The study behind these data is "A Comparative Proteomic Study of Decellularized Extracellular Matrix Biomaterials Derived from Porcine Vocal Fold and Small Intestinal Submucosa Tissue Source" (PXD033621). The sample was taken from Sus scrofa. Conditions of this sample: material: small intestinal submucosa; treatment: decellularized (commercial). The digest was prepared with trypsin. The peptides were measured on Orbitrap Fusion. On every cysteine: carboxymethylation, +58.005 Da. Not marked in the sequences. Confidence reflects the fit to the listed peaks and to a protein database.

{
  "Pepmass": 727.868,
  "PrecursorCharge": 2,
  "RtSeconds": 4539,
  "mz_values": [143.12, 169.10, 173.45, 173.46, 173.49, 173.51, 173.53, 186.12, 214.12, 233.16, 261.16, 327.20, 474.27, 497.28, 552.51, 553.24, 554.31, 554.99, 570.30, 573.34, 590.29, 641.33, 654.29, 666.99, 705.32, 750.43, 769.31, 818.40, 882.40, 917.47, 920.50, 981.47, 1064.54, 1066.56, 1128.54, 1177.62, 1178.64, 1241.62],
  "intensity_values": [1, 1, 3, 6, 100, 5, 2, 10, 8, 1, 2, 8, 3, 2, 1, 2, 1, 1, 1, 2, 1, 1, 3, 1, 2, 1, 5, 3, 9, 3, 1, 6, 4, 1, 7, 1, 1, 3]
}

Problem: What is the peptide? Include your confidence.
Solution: NVIFVIDTSGSM[Oxidation]R
ID confidence: confident, 99%
Runners-up: none found

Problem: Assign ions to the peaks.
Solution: 553.24 (y5); 654.29 (y6); 769.31 (y7); 882.40 (y8); 981.47 (y9); 1128.54 (y10); 1241.62 (y11); 214.12 (b2); 327.20 (b3); 474.27 (b4); 573.34 (b5); 590.29 (y6-CH4SO); 705.32 (y7-CH4SO); 818.40 (y8-CH4SO); 917.47 (y9-CH4SO); 1064.54 (y10-CH4SO); 1177.62 (y11-CH4SO); 186.12 (a2)

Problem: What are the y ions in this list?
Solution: y5, y6, y7, y8, y9, y10 and y11.